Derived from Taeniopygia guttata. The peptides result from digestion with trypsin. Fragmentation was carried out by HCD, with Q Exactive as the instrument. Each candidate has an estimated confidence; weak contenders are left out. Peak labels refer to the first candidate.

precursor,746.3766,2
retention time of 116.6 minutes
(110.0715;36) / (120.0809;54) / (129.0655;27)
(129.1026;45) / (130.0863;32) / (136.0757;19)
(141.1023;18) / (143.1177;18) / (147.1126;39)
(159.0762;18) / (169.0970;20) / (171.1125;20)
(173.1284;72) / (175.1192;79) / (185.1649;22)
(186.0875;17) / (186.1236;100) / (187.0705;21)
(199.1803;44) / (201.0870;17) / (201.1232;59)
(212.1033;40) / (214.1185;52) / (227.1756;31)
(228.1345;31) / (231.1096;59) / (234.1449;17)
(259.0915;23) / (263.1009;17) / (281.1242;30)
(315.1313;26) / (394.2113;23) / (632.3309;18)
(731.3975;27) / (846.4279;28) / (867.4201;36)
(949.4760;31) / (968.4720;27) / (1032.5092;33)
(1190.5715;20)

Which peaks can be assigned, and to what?
y1 +R 175.1192, y5 632.3309, y6 +V 731.3975, y7 +D 846.4279, y8 +W 1032.5092, y10 +GT 1190.5715, b2 +SL 201.1232, a2 173.1284

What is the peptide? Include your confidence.
1. SLTGTWDVNTLER, confident, 99%